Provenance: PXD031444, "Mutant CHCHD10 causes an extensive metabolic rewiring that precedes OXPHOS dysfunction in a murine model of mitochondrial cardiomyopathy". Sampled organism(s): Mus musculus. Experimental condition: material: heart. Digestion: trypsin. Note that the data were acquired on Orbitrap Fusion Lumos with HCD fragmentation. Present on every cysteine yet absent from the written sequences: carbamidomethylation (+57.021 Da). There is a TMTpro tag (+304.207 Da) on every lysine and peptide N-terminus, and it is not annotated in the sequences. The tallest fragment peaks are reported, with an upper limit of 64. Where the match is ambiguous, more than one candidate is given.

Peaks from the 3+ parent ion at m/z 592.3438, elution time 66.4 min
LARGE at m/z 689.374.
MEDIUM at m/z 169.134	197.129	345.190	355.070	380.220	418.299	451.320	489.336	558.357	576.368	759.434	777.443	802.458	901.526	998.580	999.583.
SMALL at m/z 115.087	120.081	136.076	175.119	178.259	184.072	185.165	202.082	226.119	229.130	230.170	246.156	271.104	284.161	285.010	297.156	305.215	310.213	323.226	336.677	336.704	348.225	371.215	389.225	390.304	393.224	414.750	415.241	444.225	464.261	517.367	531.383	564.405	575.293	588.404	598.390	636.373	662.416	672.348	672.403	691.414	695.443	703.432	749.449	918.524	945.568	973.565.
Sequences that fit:
  LASNSPVLPQAFAR, probability 0.99
Modifications: only the fixed ones; Formula: C74[13C]7H132N20[15N]2O22; Theoretical neutral mass: 1774.0062 Da; Precursor mass error: +1.9 ppm; Matched intensity: 73%; Bond coverage: 11 of 13; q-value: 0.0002; Protein's organism: Mus musculus
Peaks accounted for:
120.081	imm F
169.134	PV-28 internal
175.119	y1
184.072	SN-18 internal
197.129	PV internal
202.082	SN internal
226.119	PQ internal
229.130	y2-17
246.156	y2
284.161	SPV internal
297.156	PQA internal
305.215	intact tag
310.213	PVL internal
336.677	y6-17(2+)
345.190	y6(2+)
390.304	a1
393.224	y3
418.299	b1
444.225	PQAF internal
464.261	y4
489.336	b2
558.357	b3-18
575.293	y5-17
576.368	b3
672.348	y6-17
672.403	b4-18
689.374	y6
749.449	a5
759.434	b5-18
777.443	b5
802.458	y7
901.526	y8
945.568	a7
973.565	b7
998.580	y9
999.583	y9 iso1